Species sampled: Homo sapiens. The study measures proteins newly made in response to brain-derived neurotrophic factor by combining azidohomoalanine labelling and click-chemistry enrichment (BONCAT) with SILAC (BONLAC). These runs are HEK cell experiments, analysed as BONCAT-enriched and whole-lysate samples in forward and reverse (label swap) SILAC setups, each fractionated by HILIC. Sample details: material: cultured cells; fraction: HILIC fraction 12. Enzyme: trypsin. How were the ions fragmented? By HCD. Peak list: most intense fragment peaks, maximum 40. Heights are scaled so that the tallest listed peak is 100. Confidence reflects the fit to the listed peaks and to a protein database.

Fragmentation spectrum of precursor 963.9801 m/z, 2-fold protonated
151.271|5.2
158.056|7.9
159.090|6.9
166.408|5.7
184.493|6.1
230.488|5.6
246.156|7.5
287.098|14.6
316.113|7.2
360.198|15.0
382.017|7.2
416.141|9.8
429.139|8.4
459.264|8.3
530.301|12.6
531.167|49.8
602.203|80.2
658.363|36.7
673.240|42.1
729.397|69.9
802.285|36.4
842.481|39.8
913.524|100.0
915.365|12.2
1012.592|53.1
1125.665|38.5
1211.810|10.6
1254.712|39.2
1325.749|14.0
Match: [+43.0058]-NEEDAAELVALAQAVNAR (near certain, 99%)
Molecular formula: C79H131N25O31
Calculated mass: 1925.9443 Da
Protein: Ubiquitin-like modifier-activating enzyme 1 (UBA1, P22314)
Residues: 351-368
Organism: Homo sapiens
Explained peaks:
b1 158.056
y2 246.156
b2 287.098
internal EDA 316.113
y3 360.198
b3 416.141
y4 459.264
y5 530.301
b4 531.167
b5 602.203
y6 658.363
b6 673.240
y7 729.397
b7 802.285
y8 842.481
y9 913.524
b8 915.365
y10 1012.592
y11 1125.665
y12 1254.712
y13 1325.749